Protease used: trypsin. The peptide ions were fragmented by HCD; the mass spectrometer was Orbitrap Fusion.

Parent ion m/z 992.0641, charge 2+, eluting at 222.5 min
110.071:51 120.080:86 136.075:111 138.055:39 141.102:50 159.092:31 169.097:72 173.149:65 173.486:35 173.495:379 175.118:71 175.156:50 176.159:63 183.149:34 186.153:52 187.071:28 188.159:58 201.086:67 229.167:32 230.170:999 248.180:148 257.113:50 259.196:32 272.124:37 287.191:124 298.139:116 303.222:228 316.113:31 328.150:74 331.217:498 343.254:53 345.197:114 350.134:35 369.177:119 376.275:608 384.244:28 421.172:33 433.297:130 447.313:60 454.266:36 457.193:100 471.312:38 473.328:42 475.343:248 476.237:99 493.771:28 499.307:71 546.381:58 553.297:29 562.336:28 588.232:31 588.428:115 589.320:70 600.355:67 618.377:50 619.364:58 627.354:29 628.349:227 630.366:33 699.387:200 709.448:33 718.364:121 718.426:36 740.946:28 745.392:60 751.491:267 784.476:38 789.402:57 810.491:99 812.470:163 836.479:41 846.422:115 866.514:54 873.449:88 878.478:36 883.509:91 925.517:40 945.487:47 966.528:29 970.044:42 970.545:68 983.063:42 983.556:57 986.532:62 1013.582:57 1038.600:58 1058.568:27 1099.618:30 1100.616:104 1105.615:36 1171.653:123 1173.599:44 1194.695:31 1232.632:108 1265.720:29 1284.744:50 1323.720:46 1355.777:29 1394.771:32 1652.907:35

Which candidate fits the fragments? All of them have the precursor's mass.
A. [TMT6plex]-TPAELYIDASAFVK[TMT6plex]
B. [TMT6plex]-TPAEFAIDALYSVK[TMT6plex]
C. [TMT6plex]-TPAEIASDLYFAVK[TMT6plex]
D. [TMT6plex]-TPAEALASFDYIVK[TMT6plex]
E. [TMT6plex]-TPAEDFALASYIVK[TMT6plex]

Choice D ([TMT6plex]-TPAEALASFDYIVK[TMT6plex]). The number of matched b and y ions is 8 for A, 7 for B, 10 for C, 19 for D and 10 for E.

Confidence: confident
Identified fragments: immonium F 120.080, immonium Y 136.075, int PA-28 141.102, int PA 169.097, int AE 201.086, tag ion 230.170, int AEA 272.124, int PAE 298.139, a1 303.222, b1 331.217, int SFD 350.134, int PAEA 369.177, y1 376.275, int ASFD 421.172, a3 471.312, y2 475.343, b3 499.307, int PAEALA 553.297, y3 588.428, a4 600.355, b4 628.349, b5 699.387, y4 751.491, a6 784.476, b6 812.470, y5 866.514, b7 883.509, b8 970.545, precursor-18^2+ 983.063, precursor-17^2+ 983.556, y6 1013.582, y7 1100.616, y8 1171.653, b10 1232.632, y9 1284.744, y10 1355.777, y13 1652.907